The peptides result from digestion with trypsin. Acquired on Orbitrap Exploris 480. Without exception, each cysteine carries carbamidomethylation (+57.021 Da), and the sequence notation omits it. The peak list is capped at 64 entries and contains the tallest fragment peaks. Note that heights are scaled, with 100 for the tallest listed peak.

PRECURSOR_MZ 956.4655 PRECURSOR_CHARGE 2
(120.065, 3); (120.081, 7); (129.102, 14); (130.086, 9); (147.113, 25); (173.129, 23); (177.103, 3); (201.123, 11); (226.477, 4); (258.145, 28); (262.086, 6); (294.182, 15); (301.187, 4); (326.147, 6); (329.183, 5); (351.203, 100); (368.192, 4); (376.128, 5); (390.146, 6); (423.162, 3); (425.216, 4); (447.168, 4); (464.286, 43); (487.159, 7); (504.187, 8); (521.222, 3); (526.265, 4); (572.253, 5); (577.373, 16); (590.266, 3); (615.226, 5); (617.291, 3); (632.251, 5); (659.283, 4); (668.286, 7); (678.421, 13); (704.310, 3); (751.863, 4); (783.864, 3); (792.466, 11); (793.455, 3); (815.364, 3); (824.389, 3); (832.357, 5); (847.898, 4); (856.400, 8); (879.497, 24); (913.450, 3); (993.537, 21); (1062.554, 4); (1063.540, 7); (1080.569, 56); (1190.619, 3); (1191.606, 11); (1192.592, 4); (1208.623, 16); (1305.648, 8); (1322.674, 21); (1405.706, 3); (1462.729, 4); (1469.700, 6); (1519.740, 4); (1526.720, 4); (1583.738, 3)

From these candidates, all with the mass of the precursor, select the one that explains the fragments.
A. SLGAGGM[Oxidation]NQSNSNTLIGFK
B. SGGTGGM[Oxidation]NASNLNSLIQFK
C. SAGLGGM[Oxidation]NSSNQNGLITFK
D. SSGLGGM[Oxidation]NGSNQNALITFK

A, i.e. SLGAGGM[Oxidation]NQSNSNTLIGFK.

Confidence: 0.99
Matched peaks: 120.081: immonium F, 129.102: y(1)-18, 130.086: y(1)-17, 147.113: y(1), 173.129: a(2), 201.123: b(2), 258.145: b(3), 262.086: int M[Oxidation]N, 294.182: y(2), 301.187: a(4), 329.183: b(4), 351.203: y(3), 368.192: b(5)-18, 376.128: int GGM[Oxidation]N, 390.146: int M[Oxidation]NQ, 425.216: b(6)-18, 447.168: int GM[Oxidation]NQ, 464.286: y(4), 526.265: b(7)-64, 572.253: b(7)-18, 577.373: y(5), 590.266: b(7), 678.421: y(6), 704.310: b(8), 783.864: y(15)-17(2+), 792.466: y(7), 832.357: b(9), 847.898: y(17)-17(2+), 856.400: y(17)(2+), 879.497: y(8), 993.537: y(9), 1062.554: y(10)-18, 1063.540: y(10)-17, 1080.569: y(10), 1190.619: y(11)-18, 1191.606: y(11)-17, 1208.623: y(11), 1305.648: y(12)-17, 1322.674: y(12), 1405.706: y(13)-64, 1462.729: y(14)-64, 1469.700: y(13), 1526.720: y(14), 1583.738: y(15)